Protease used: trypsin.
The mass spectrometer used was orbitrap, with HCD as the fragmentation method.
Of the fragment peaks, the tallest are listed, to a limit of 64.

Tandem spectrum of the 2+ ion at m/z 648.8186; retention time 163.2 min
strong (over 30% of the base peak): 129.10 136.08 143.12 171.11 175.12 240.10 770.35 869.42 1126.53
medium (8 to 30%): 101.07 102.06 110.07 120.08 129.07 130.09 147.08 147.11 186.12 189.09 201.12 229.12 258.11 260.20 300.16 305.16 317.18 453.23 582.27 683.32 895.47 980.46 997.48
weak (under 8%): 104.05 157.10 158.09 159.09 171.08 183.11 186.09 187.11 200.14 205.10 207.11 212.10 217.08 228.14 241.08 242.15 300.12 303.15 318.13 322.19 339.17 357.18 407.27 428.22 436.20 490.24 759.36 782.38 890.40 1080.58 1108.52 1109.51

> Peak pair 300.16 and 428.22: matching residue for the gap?
The two peaks differ by 128.06; this matches glutamine (Q), residue mass 128.06.

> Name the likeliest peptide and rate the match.
#1 AVEQVSTEMFR (almost certain, 99%)

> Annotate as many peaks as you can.
- y6, 770.35
- a2, 143.12
- y7, 869.42
- b2, 171.11
- y9, 1126.53
- int EQ-18, 240.10
- y1, 175.12
- y8, 997.48
- immonium F, 120.08
- int EQ, 258.11
- y5, 683.32
- immonium E, 102.06
- y3, 453.23
- int ST, 189.09
- immonium Q, 101.07
- b3, 300.16
- y8-17, 980.46
- y4, 582.27
- y2-17, 305.16
- int VE, 229.12
- int VE-28, 201.12
- int VEQ, 357.18
- int QV-28, 200.14
- b4, 428.22
- y9-18 isotope, 1109.51
- y2, 322.19
- y9-18, 1108.52
- y1-17, 158.09
- int VEQ-18, 339.17
- y3-17, 436.20
- int STE, 318.13
- int ST-18, 171.08
- int QV, 228.14
- y8-18^2, 490.24
- immonium M, 104.05
- int STE-18, 300.12
- int VS, 187.11